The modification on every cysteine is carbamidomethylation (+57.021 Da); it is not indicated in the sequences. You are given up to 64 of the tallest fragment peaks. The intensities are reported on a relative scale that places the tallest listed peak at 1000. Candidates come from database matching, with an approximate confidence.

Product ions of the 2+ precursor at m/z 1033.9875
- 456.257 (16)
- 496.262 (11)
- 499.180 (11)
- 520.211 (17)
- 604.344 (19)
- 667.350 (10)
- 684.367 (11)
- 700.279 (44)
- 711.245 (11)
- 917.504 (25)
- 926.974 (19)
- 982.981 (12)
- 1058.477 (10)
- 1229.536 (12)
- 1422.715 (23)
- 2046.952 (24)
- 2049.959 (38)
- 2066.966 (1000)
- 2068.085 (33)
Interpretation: PDTDSPSPIGDFPGDLPSPR, toss-up
Explained peaks:
456.257	y4
684.367	y6
700.279	b7
1229.536	b12
667.350	y6-NH3
2066.966	p

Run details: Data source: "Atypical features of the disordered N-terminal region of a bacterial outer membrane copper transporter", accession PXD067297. Source species: Caulobacter vibrioides NA1000. Sample conditions: strain: NA1000; medium: PYE. enzyme=trypsin. Spectra were acquired on timsTOF Pro.